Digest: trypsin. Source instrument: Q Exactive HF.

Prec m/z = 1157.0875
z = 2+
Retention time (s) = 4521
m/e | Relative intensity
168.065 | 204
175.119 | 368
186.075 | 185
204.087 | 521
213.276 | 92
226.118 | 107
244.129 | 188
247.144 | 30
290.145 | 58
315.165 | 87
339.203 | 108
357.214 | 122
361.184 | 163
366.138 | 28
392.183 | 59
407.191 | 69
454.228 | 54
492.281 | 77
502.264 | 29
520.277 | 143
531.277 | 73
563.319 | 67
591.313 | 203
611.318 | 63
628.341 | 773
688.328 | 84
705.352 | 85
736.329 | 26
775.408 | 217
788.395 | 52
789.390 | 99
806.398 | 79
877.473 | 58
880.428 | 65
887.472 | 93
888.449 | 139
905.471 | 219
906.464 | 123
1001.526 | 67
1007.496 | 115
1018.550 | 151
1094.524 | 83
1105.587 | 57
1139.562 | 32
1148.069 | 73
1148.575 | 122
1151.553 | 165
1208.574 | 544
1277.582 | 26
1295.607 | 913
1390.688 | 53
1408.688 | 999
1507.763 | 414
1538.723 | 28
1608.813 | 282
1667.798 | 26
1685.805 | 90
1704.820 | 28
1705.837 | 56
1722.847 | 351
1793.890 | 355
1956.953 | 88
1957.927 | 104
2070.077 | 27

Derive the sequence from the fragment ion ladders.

The 2+ precursor at m/z 1157.0875 corresponds to a neutral mass of 2312.160 Da.

Take water plus a proton (19.018) as the start and read the y series from the C-terminus:
y1 175.119: +156.101 = R
y2 290.145: +115.026 = D
y3 361.184: +71.039 = A
y ion 628.341: +267.157 = a gap that this step does not resolve
y ion 775.408: +147.067 = F
y ion 1007.496: +232.088 = perhaps M + T (order unknown)
y ion 1094.524: +87.028 = S
y ion 1151.553: +57.029 = G
y ion 1208.574: +57.021 = G
y ion 1295.607: +87.033 = S
y ion 1408.688: +113.081 = L/I
y ion 1507.763: +99.075 = V
y ion 1608.813: +101.050 = T
y ion 1722.847: +114.034 = N
y ion 1793.890: +71.043 = A
y ion 1956.953: +163.063 = Y
What remains between the final y ion and the whole peptide (MH+)? 356.21 = a gap that this step does not resolve

b ions in order from the N-terminus, measured from a proton (1.007):
b2 244.129: +243.122 = perhaps D + K, or R + S (order unknown)
b3 357.214: +113.085 = L/I
b4 520.277: +163.063 = Y
b5 591.313: +71.036 = A
b6 705.352: +114.039 = N
b7 806.398: +101.046 = T
b8 905.471: +99.073 = V
b9 1018.550: +113.079 = L/I
b10 1105.587: +87.037 = S
b ion 1685.805: +580.218 = a gap that this step does not resolve

What the steps support is {243.122}LYANTVLSGGS{232.088}F{267.157}ADR; they leave the rest open. L is written for L/I.

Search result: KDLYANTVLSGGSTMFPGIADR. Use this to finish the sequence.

KD accounts for the 243.122 gap (calc. 243.122).
TM accounts for the 232.088 gap (calc. 232.088).
PGI accounts for the 267.157 gap (calc. 267.158).
The whole peptide comes to 2312.147 Da, against 2312.160 measured.

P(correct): 90%
Assigned peaks: 175.119 (y1), 290.145 (y2), 361.184 (y3), 628.341 (y6), 775.408 (y7), 1007.496 (y9), 1094.524 (y10), 1151.553 (y11), 1208.574 (y12), 1295.607 (y13), 1408.688 (y14), 1507.763 (y15), 1608.813 (y16), 1722.847 (y17), 1793.890 (y18), 1956.953 (y19), 244.129 (b2), 357.214 (b3), 520.277 (b4), 591.313 (b5), 705.352 (b6), 806.398 (b7), 905.471 (b8), 1018.550 (b9), 1105.587 (b10), 1685.805 (b16), 611.318 (y6-17), 1277.582 (y13-18), 1704.820 (y17-18), 1705.837 (y17-17), 226.118 (b2-18), 339.203 (b3-18), 502.264 (b4-18), 688.328 (b6-17), 788.395 (b7-18), 887.472 (b8-18), 888.449 (b8-17), 1001.526 (b9-17), 1390.688 (b14-17), 1667.798 (b16-18), 492.281 (a4), 563.319 (a5), 877.473 (a8), 1148.069 (p-18(2+)), 1148.575 (p-17(2+)), 315.165 (internal-NTV), 392.183 (internal-DLY), 454.228 (internal-PGIAD)